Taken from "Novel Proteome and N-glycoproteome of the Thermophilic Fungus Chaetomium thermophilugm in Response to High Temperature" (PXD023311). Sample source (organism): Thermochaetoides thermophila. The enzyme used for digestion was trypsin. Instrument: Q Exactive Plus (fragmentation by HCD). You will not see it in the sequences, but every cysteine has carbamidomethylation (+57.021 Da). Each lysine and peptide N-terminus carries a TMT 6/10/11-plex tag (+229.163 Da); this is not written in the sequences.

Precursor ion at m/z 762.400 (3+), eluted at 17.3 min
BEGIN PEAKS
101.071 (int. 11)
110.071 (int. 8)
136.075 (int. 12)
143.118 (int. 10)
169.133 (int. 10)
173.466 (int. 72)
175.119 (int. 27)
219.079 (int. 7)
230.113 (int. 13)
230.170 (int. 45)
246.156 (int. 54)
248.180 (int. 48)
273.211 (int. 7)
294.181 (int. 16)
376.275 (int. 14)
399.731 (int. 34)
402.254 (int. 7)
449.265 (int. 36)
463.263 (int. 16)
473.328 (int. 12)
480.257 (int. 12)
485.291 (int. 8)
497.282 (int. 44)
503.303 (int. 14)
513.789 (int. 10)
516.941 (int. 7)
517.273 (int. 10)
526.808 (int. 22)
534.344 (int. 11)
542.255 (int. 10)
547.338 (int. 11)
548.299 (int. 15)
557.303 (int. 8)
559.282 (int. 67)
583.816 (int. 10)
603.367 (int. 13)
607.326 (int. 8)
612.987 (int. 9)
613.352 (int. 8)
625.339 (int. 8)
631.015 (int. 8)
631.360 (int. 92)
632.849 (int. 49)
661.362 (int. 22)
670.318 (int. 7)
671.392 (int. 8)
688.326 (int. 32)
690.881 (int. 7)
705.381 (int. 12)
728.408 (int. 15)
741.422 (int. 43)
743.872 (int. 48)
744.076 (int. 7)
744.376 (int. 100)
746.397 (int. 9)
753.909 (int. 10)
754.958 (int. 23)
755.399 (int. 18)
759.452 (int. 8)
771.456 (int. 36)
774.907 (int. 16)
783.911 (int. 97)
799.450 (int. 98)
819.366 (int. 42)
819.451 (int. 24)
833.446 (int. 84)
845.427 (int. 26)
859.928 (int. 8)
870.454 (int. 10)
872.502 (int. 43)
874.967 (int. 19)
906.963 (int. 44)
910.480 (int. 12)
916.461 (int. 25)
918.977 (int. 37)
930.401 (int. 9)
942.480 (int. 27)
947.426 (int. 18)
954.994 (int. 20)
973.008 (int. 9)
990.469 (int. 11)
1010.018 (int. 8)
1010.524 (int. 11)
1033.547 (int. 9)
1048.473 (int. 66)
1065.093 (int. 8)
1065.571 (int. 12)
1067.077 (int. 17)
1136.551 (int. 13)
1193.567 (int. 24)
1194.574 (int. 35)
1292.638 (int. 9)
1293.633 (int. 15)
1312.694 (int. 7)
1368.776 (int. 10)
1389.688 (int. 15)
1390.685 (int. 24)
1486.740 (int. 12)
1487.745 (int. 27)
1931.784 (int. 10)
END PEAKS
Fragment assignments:
ion	m/z
y(1) +R	175.119
y(5)	497.282
y(6) +Q	625.339
y(8) +GY	845.427
y(9) +A	916.461
y(11) +GY	1136.551
y(12) +G	1193.567
y(13) +V	1292.638
y(14) +P	1389.688
y(15) +P	1486.740
y(15) 2+	743.872
y(19) 2+	942.480
b(2) +AT	402.254
b(3) +T	503.303
b(4) +Q	631.360
b(5) +P	728.408
b(6) +A	799.450
y(5)-NH3	480.257
b(3)-H2O	485.291
b(4)-H2O	613.352
a(1)	273.211
a(4)	603.367
a(6)	771.456
int(PPV)	294.181
immonium Q	101.071
immonium Y	136.075
intact tag	230.170
y(12) isotope	1194.574
y(14) isotope	1390.685
Top hit: ATTQPAPPVGGYAGYQPPAGR [99%]
Chemical formula: C100[13C]4H158N27[15N]O30
Calculated monoisotopic mass: 2284.1803 Da
Cleavages seen: 14 of 20
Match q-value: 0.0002
From protein: CID domain-containing protein (CTHT_0008420, G0S018)
Position in protein: 226-246
Taxon: Chaetomium thermophilum
Residues whose order the peaks leave open: A1-T2, G11-Y12, G14-Y15, P17-G20